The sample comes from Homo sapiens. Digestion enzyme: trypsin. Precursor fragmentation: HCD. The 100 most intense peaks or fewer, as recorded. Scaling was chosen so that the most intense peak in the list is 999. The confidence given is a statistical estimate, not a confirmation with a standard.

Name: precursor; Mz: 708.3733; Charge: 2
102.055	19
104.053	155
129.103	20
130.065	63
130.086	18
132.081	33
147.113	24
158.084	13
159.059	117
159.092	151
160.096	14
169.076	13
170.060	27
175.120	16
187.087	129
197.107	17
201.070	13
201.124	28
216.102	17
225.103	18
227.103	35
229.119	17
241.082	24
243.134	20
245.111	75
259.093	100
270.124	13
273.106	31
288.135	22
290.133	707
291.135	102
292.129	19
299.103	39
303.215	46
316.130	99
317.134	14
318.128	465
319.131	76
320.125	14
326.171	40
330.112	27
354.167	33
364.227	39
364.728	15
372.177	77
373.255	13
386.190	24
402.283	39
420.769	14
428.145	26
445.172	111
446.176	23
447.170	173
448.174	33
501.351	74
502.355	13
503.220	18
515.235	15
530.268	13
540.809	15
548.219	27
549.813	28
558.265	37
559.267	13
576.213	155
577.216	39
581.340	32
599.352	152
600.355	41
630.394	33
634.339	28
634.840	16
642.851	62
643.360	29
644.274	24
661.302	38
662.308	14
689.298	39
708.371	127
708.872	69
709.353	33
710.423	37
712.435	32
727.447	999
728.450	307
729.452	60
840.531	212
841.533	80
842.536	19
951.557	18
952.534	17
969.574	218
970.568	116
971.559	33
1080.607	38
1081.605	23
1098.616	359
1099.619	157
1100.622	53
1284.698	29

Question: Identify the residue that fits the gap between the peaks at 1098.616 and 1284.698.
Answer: The spacing comes out at 186.082. That corresponds to tryptophan (W), residue mass 186.079.

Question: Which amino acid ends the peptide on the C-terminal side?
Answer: Lysine, symbol K.

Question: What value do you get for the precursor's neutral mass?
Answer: That works out to 1414.732 Da: (m/z − 1.00728) × 2.

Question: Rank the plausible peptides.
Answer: {"MWEELPEVVRK": "firm"}

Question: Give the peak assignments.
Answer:
102.055  E immonium
104.053  M immonium
129.103  y1-H2O+
130.086  y1-NH3+
147.113  y1+
159.092  W immonium
160.096  W immonium isotope
201.124  EV-CO internal
227.103  PE internal
229.119  EV internal
241.082  EE-H2O internal
243.134  EL internal
259.093  EE internal
288.135  WE-CO internal
290.133  a2+
291.135  a2+ isotope
303.215  y2+
316.130  WE internal
317.134  WE internal isotope
318.128  b2+
319.131  b2+ isotope
326.171  PEV internal
354.167  EEL-H2O internal
364.227  y6++
364.728  y6++ isotope
372.177  EEL internal
402.283  y3+
420.769  y7++
445.172  WEE internal
446.176  WEE internal isotope
447.170  b3+
448.174  b3+ isotope
501.351  y4+
502.355  y4+ isotope
540.809  y9-H2O++
548.219  a4+
549.813  y9++
576.213  b4+
577.216  b4+ isotope
581.340  PEVVR internal
630.394  y5+
634.339  y10-NH3++
634.840  y10-NH3++ isotope
642.851  y10++
661.302  a5+
662.308  a5+ isotope
689.298  b5+
708.371  parent++
708.872  parent++ isotope
710.423  y6-NH3+
727.447  y6+
728.450  y6+ isotope
729.452  y6+ 2nd isotope
840.531  y7+
841.533  y7+ isotope
842.536  y7+ 2nd isotope
951.557  y8-H2O+
969.574  y8+
1080.607  y9-H2O+
1081.605  y9-H2O+ isotope
1098.616  y9+
1099.619  y9+ isotope
1100.622  y9+ 2nd isotope
1284.698  y10+

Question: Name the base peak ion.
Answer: Peak m/z 727.447 -> y6+: the last 6 residues (PEVVRK), charge 1+.